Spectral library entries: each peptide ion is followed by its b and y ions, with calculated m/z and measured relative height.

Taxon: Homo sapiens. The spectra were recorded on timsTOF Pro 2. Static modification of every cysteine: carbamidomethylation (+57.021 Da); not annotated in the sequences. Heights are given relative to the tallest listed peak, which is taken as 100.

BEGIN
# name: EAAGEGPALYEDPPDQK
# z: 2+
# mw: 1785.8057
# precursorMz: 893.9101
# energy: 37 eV
275.171 = 10 = y2
329.146 = 14 = b4
458.188 = 75 = b5
487.251 = 45 = y4
515.210 = 28 = b6
584.304 = 100 = y5
612.262 = 14 = b7
683.299 = 41 = b8
699.331 = 42 = y6
796.384 = 57 = b9
828.373 = 30 = y7
959.447 = 8 = b10
991.437 = 25 = y8
1088.490 = 26 = b11
1104.521 = 25 = y9
1203.516 = 25 = b12
1272.611 = 28 = y11
1300.569 = 4 = b13
1329.632 = 15 = y12
1458.675 = 18 = y13
END

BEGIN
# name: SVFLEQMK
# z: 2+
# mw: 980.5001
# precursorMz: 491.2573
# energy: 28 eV
278.153 = 9 = y2
334.176 = 13 = b3
406.212 = 10 = y3
535.254 = 27 = y4
648.339 = 90 = y5
704.361 = 9 = b6
795.407 = 100 = y6
894.475 = 7 = y7
END

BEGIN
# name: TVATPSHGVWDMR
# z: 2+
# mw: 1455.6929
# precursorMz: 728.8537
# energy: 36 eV
201.123 = 38 = b2
272.160 = 64 = b3
306.159 = 77 = y2
373.208 = 30 = b4
421.186 = 29 = y3
607.266 = 100 = y4
694.352 = 35 = b7
706.334 = 87 = y5
763.356 = 82 = y6
850.442 = 92 = b9
900.414 = 35 = y7
987.447 = 49 = y8
1084.499 = 61 = y9
1151.548 = 48 = b11
1256.584 = 31 = y11
END

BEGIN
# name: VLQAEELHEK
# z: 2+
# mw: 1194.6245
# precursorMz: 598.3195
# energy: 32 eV
412.255 = 22 = b4
526.298 = 60 = y4
655.341 = 80 = y5
783.425 = 37 = b7
784.384 = 55 = y6
855.421 = 100 = y7
983.479 = 50 = y8
1096.563 = 47 = y9
END

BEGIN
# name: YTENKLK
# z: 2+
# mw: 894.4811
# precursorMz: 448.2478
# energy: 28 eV
388.292 = 42 = y3
502.335 = 17 = y4
508.204 = 30 = b4
631.377 = 40 = y5
636.299 = 17 = b5
732.425 = 100 = y6
749.383 = 16 = b6
END

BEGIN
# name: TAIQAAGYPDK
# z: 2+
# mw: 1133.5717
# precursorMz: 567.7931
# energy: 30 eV
262.140 = 30 = y2
286.176 = 32 = b3
359.193 = 30 = y3
414.235 = 31 = b4
485.272 = 15 = b5
522.256 = 18 = y4
556.309 = 51 = b6
579.277 = 43 = y5
613.330 = 24 = b7
650.314 = 42 = y6
721.352 = 100 = y7
849.410 = 47 = y8
873.446 = 5 = b9
962.494 = 58 = y9
END

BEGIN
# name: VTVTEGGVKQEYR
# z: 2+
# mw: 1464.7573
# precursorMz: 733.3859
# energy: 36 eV
338.182 = 78 = y2
401.239 = 59 = b4
467.225 = 55 = y3
595.283 = 71 = y4
723.378 = 88 = y5
743.393 = 25 = b8
822.447 = 100 = y6
871.488 = 16 = b9
879.468 = 46 = y7
936.490 = 70 = y8
1065.532 = 87 = y9
1128.589 = 53 = b11
1166.580 = 71 = y10
1265.648 = 29 = y11
1291.653 = 41 = b12
END